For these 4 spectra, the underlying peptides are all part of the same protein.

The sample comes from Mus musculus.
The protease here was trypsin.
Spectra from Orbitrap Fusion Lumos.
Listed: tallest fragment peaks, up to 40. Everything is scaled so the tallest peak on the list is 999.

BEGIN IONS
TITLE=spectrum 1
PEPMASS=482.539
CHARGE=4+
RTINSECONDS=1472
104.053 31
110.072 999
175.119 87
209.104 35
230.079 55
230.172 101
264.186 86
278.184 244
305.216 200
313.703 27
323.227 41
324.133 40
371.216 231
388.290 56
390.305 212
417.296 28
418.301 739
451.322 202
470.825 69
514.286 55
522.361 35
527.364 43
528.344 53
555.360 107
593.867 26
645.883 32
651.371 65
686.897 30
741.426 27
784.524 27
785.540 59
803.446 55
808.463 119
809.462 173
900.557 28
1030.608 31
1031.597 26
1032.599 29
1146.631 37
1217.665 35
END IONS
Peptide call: [TMTpro]-IHADMDGK[TMTpro]K[TMTpro]
Certainty: confident
Interpreted peaks:
104.053: immonium M
110.072: immonium H
209.104: int. HA
278.184: b2++
305.216: whole tag
313.703: b3++
324.133: int. HAD
371.216: b4++
390.305: a1
418.301: b1
451.322: y1
470.825: y3++
527.364: a2
528.344: y4++
555.360: b2
593.867: y5++
651.371: y6++
686.897: y7++
741.426: b4

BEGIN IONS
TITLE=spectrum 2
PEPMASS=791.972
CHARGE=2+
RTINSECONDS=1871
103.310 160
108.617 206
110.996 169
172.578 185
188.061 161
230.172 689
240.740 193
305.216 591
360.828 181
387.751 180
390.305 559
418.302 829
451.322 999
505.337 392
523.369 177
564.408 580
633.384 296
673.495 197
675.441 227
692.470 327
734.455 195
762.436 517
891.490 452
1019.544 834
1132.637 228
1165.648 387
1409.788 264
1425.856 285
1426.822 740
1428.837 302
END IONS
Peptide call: [TMTpro]-LSQEEQLK[TMTpro]
Certainty: confident
Interpreted peaks:
305.216: whole tag
390.305: a1
418.302: b1
451.322: y1
505.337: b2
564.408: y2
633.384: b3
675.441: y3-NH3
692.470: y3
762.436: b4
891.490: b5
1019.544: b6
1132.637: b7
1165.648: y7

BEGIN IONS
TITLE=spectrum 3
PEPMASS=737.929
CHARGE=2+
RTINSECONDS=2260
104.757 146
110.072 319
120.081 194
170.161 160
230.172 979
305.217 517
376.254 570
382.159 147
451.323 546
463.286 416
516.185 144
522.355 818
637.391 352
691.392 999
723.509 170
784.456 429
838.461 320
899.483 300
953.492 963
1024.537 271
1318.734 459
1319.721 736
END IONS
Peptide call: [TMTpro]-ASLDFDAK[TMTpro]
Certainty: confident
Interpreted peaks:
120.081: immonium F
305.217: whole tag
376.254: b1
451.323: y1
463.286: b2
522.355: y2
637.391: y3
691.392: b4
784.456: y4
838.461: b5
899.483: y5
953.492: b6
1024.537: b7

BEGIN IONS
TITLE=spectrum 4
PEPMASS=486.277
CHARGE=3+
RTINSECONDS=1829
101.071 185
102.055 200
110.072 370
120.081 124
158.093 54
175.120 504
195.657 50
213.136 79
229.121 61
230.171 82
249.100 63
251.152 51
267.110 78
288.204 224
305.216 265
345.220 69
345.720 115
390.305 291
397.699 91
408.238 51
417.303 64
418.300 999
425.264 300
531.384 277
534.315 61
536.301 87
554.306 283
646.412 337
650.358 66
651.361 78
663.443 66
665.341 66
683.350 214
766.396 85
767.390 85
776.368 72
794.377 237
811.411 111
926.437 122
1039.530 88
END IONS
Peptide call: [TMTpro]-ILDQEEHLR
Certainty: confident
Interpreted peaks:
101.071: immonium Q
102.055: immonium E
110.072: immonium H
158.093: y1-NH3
175.120: y1
213.136: y3++
229.121: int. LD
249.100: int. EH-H2O
251.152: int. HL
267.110: int. EH
288.204: y2
305.216: whole tag
390.305: a1
397.699: y6-NH3++
408.238: y3-NH3
418.300: b1
425.264: y3
531.384: b2
536.301: y4-H2O
554.306: y4
646.412: b3
665.341: y5-H2O
683.350: y5
794.377: y6-NH3
811.411: y6
926.437: y7
1039.530: y8

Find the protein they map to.
PH and SEC7 domain-containing protein 3 (Psd3, Q2PFD7).

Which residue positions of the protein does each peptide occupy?
ASLDFDAK (75-82), ILDQEEHLR (400-408), IHADMDGKK (785-793), LSQEEQLK (916-923).

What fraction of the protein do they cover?
The peptides cover 34 of the 1037 residues, i.e. 3%.